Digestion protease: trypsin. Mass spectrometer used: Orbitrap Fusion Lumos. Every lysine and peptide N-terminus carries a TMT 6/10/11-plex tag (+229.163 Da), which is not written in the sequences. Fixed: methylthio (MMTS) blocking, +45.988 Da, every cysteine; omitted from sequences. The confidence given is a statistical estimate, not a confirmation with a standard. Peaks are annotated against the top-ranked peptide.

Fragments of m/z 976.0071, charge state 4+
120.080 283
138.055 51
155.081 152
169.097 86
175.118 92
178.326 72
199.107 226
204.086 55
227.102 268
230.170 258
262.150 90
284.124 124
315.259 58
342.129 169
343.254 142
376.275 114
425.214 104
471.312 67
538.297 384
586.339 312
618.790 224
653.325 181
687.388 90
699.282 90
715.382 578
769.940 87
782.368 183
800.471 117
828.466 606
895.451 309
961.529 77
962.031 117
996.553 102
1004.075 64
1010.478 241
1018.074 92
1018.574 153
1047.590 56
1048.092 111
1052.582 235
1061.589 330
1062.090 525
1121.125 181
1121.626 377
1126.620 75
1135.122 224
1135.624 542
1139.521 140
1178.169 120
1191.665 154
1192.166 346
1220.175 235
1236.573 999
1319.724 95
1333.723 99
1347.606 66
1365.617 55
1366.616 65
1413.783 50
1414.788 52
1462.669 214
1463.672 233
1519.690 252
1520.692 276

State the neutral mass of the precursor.
Mass (neutral) 3899.999 Da, computed as (m/z − 1.00728) × 4.

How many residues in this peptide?
33 residues in total.

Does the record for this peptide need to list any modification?
Negative.

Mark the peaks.
175.118 = y1 +R, 262.150 = y2 +S, 425.214 = y3 +Y, 538.297 = y4 +L, 653.325 = y5 +D, 782.368 = y6 +E, 895.451 = y7 +L, 1010.478 = y8 +D, 1139.521 = y9 +E, 1236.573 = y10 +P, 618.790 = y10^2, 1365.617 = y11 +E, 1462.669 = y12 +P, 1519.690 = y13 +G, 343.254 = b1 +I, 471.312 = b2 +Q, 586.339 = b3 +D, 715.382 = b4 +E, 828.466 = b5 +I, 996.553 = b7 +PA, 769.940 = b12^2, 961.529 = b16^2, 1018.074 = b17^2 +L, 1061.589 = b18^2 +S, 1135.122 = b19^2 +F, 1191.665 = b20^2 +L, 1220.175 = b21^2 +G, 1347.606 = y11-H2O, 1052.582 = b18-H2O^2, 315.259 = a1, 687.388 = a4, 800.471 = a5, 155.081 = int GP, 169.097 = int PA, 199.107 = int PE-CO, 227.102 = int PE, 284.124 = int GPE, 342.129 = int PED, 699.282 = int PEDLED, 120.080 = immonium F, 230.170 = whole tag, 962.031 = b16^2+i, 1018.574 = b17^2+i, 1062.090 = b18^2+i, 1135.624 = b19^2+i, 1192.166 = b20^2+i, 1366.616 = y11+i, 1463.672 = y12+i, 1520.692 = y13+i

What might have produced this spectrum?
IQDEIPALSVSRPQTGLSFLGPEPEDLEDLYSR, probability 99%

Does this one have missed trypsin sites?
Zero.

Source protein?
26S proteasome regulatory subunit 6B (Psmc4, P54775), residues 11 to 43.